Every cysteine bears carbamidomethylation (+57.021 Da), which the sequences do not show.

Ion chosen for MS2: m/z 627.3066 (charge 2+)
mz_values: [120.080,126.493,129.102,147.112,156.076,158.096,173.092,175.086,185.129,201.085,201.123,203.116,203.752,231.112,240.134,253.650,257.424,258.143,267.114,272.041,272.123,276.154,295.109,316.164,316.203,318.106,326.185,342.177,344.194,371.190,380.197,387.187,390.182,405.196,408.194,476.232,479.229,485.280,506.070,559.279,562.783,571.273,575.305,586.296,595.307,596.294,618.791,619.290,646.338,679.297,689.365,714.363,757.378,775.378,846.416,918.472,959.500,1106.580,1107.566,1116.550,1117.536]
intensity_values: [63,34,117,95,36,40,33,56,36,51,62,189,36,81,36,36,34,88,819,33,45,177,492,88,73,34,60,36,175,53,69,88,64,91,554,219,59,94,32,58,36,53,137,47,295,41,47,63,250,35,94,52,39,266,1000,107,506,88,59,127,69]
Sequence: M[Oxidation]FIAEAVAEEK
Estimated confidence: secure, 99%
Modifications: oxidation on M1 | Molecular formula: C55H88N12O19S | Intensity explained: 78% | Protein match: Eukaryotic translation initiation factor 3 subunit H (eif-3.H, O01974) | Protein positions: 339-349 | Organism: Caenorhabditis elegans | Stretches of unproven order: none
Labelled peaks: [(147.11, "y1"), (276.15, "y2"), (405.20, "y3"), (476.23, "y4"), (575.31, "y5"), (646.34, "y6"), (775.38, "y7"), (846.42, "y8"), (959.50, "y9"), (1106.58, "y10"), (295.11, "b2"), (408.19, "b3"), (479.23, "b4"), (129.10, "y1-H2O"), (258.14, "y2-H2O"), (387.19, "y3-H2O"), (757.38, "y7-H2O"), (231.11, "b2-CH4SO"), (344.19, "b3-CH4SO"), (390.18, "b3-H2O"), (267.11, "a2"), (380.20, "a3"), (595.31, "precursor-CH4SO^2+"), (618.79, "precursor-NH3^2+"), (173.09, "internal AE-CO"), (185.13, "internal IA"), (201.09, "internal AE"), (272.12, "internal AEA"), (371.19, "internal AEAV"), (120.08, "imm(F)"), (619.29, "precursor-NH3^2+ M+1")]

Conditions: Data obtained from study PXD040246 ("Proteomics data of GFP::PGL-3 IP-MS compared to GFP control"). Organism of origin: Caenorhabditis elegans. Recorded for this sample: material: embryos; treatment: heat stress (26 °C); extract: GFP-Trap immunoprecipitation. Enzymatic digestion was performed using trypsin. Tandem mass spectra were obtained on Orbitrap Exploris 480 by means of HCD fragmentation.